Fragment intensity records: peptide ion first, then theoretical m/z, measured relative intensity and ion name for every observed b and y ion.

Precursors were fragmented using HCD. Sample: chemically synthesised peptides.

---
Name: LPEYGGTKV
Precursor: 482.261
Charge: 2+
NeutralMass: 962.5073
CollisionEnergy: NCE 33
x: [118.086, 211.144, 246.181, 340.187, 347.229, 404.250, 425.719, 461.272, 503.250, 624.335, 718.341, 753.378, 846.436, 850.430]
ab: [8, 14, 18, 8, 4, 6, 100, 24, 2, 54, 4, 44, 1, 48]
ann: ["y1", "b2", "y2", "b3", "y3", "y4", "y8(2+)", "y5", "b4", "y6", "b7", "y7", "b8", "y8"]

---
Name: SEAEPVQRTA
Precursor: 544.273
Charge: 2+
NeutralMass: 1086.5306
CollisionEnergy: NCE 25
x: [191.103, 217.082, 288.119, 336.195, 347.204, 400.717, 417.162, 436.235, 449.225, 475.262, 499.749, 574.331, 613.283, 671.383, 741.341, 800.426, 871.463, 897.442]
ab: [1, 29, 25, 21, 5, 2, 30, 5, 1, 5, 3, 3, 2, 100, 1, 11, 21, 1]
ann: ["y2", "b2", "b3", "y6(2+)", "y3", "y7(2+)", "b4", "y8(2+)", "b8(2+)", "y4", "b9(2+)", "y5", "b6", "y6", "b7", "y7", "y8", "b8"]

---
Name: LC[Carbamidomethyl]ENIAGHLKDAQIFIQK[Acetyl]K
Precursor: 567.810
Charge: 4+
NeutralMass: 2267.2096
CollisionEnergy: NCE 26
x: [147.113, 274.122, 279.684, 317.218, 353.218, 445.277, 484.242, 517.208, 521.936, 558.361, 622.691, 630.292, 630.869, 661.830, 665.706, 687.411, 705.429, 719.049, 725.859, 782.401, 784.451, 818.513, 819.970, 855.935, 876.512, 933.533]
ab: [13, 17, 4, 11, 7, 19, 8, 8, 7, 47, 3, 3, 4, 3, 47, 9, 64, 100, 34, 15, 21, 20, 21, 8, 3, 4]
ann: ["y1", "b2", "y4(2+)", "y2", "y5(2+)", "y3", "b13(3+)", "b4", "b14(3+)", "y4", "y16(3+)", "b5", "y10(2+)", "b12(2+)", "y17(3+)", "y11(2+)", "y5", "y18(3+)", "b13(2+)", "b14(2+)", "y13(2+)", "y6", "y14(2+)", "b15(2+)", "y15(2+)", "y16(2+)"]